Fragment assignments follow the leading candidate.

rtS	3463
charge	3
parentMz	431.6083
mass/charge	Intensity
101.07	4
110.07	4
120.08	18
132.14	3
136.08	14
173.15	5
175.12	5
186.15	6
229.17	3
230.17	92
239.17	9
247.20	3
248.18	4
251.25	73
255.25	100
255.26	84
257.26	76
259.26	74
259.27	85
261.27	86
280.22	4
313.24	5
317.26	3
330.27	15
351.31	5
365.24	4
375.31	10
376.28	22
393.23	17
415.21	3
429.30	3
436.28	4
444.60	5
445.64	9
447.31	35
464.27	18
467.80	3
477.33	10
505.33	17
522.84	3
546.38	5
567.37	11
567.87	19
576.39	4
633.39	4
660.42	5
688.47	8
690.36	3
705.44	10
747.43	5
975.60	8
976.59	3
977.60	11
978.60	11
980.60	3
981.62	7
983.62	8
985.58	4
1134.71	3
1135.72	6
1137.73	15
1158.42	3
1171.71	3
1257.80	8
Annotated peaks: 376.28 (y1), 447.31 (y2), 546.38 (y3), 660.42 (y4), 505.33 (b2), 633.39 (b3), 747.43 (b4), 429.30 (y2-H2O), 330.27 (a1), 101.07 (immonium Q), 120.08 (immonium F), 230.17 (whole tag)
Peptide candidates:
#1 K(tmt)FQNVAK(tmt) (confidence 80%)
#2 another sequence or form (confidence 20%)
Precursor neutral mass: 1291.803 Da

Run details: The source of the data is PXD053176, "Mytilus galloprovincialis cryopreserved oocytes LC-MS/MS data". The biological source of the sample is Mytilus galloprovincialis. Recorded for this sample: material: oocytes; multiplexed conditions: seawater control, DMSO 1.5 M, ethylene glycol 1.5 M, each cryoprotectant with flash freezing or monitored slow freezing; fraction: 6. Digest: trypsin. The instrument was LTQ Orbitrap Elite.